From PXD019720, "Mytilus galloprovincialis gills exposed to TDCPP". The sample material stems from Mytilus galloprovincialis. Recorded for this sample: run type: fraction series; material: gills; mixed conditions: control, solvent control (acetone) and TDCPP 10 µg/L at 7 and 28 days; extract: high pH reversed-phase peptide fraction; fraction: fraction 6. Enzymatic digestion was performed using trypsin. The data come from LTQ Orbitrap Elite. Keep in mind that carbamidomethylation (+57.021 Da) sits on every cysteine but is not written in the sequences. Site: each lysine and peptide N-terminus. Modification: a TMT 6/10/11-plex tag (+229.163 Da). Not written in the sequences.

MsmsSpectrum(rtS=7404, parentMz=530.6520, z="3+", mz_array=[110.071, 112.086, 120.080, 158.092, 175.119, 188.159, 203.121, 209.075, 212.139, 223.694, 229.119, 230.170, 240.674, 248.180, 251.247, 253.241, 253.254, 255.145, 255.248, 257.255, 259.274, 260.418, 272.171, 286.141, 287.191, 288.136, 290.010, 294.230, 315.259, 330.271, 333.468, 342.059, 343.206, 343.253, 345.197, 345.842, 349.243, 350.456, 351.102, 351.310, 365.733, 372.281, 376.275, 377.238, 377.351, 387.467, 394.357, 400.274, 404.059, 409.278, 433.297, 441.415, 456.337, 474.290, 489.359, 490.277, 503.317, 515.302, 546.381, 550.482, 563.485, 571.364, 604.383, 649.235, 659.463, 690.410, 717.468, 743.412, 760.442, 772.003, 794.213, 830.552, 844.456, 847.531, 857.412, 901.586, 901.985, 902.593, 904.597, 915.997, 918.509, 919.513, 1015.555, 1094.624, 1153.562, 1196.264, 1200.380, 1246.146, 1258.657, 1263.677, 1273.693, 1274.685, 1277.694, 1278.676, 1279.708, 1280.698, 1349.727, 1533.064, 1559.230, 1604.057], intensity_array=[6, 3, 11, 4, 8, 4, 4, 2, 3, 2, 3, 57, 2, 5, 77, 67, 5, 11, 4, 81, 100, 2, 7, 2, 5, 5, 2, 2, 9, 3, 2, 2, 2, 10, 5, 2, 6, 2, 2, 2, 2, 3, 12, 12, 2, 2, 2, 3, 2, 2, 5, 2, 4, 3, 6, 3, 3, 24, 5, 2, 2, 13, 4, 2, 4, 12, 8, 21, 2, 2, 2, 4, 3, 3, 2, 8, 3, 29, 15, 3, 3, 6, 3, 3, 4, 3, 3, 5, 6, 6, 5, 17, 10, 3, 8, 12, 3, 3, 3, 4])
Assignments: y1 +R = 175.12; y2 +P = 272.17; y3 +A = 343.21; y4 +F = 490.28; y5 +K = 847.53; b1 +G = 287.19; b2 +L = 400.27; b3 +D = 515.30; b5 +ID = 743.41; y1-NH3 = 158.09; y2-NH3 = 255.15; a2 = 372.28; imm R-NH3 = 112.09; imm F = 120.08; tag ion = 230.17
Leading candidate: GLDIDKFAPR, 90%
Modified residues: only the fixed ones
Formula: C67[13C]8H122N16[15N]2O19
Calculated mass: 1588.9343 Da
Error: -0.1 ppm
Intensity explained: 19%
Backbone bonds with an ion: 8 of 9
Source protein: methylmalonyl-CoA mutase (MGAL_10B076692, A0A8B6HIH7)
Species: Mytilus galloprovincialis
Precursor neutral mass: 1588.934 Da